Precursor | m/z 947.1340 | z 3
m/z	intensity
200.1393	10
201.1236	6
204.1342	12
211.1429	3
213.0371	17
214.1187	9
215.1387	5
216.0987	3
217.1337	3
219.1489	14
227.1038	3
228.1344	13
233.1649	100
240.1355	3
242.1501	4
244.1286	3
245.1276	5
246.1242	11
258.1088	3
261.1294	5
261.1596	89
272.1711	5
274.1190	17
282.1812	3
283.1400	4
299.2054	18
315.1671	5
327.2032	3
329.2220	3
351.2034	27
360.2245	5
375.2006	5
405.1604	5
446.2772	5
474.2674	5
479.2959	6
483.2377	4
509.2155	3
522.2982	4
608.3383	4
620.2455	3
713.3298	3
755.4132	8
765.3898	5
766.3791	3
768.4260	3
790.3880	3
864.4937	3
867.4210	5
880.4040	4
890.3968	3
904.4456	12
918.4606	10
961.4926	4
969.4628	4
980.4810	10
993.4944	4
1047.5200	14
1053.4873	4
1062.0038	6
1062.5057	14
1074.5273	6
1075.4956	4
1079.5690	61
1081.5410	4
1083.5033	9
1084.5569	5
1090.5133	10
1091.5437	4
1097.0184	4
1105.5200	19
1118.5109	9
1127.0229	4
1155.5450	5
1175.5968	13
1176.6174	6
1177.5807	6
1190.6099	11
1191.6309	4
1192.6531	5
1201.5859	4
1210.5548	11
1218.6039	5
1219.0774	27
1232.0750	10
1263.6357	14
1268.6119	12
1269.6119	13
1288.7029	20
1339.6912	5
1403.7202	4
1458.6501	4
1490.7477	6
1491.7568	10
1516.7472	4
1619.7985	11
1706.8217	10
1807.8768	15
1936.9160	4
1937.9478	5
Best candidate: unknown

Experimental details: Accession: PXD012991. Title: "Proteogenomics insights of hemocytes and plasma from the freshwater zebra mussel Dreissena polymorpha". Biological source: Dreissena polymorpha. The proteins underwent trypsin digestion. MS instrument: Q Exactive.